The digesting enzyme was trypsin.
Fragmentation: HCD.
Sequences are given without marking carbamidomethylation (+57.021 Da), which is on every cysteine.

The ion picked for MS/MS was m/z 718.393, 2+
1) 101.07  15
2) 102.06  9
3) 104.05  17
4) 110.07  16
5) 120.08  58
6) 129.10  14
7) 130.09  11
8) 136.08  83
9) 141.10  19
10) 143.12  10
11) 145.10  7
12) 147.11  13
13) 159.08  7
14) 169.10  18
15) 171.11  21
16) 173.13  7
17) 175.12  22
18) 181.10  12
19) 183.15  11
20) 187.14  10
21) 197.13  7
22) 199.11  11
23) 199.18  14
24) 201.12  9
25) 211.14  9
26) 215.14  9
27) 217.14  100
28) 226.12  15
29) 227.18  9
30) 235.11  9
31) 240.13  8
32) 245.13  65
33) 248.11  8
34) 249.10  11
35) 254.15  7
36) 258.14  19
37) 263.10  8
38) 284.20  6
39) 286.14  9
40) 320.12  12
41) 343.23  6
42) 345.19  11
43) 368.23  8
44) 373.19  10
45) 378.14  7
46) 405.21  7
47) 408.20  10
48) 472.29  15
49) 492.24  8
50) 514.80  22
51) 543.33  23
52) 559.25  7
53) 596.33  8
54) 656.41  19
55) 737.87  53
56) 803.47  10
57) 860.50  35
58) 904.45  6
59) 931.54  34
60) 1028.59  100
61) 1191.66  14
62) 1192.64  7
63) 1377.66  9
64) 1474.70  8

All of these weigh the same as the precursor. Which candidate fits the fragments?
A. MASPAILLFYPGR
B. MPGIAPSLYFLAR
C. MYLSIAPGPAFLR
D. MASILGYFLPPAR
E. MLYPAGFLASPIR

The peptide is MLYPAGFLASPIR (E). For the b and y ions, the match counts are 1 for A, 1 for B, 4 for C, 1 for D and 13 for E.

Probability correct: 0.99
Assigned peaks: 175.12 (y1+), 472.29 (y4+), 543.33 (y5+), 656.41 (y6+), 803.47 (y7+), 860.50 (y8+), 931.54 (y9+), 1028.59 (y10+), 514.80 (y10++), 1191.66 (y11+), 596.33 (y11++), 245.13 (b2+), 408.20 (b3+), 368.23 (y3-NH3+), 217.14 (a2+), 141.10 (int(PA-CO)), 159.08 (int(AS)), 169.10 (int(PA)), 183.15 (int(PI-CO)), 211.14 (int(PI)), 226.12 (int(PAG)), 373.19 (int(PAGF)), 104.05 (immonium M), 120.08 (immonium F), 136.08 (immonium Y)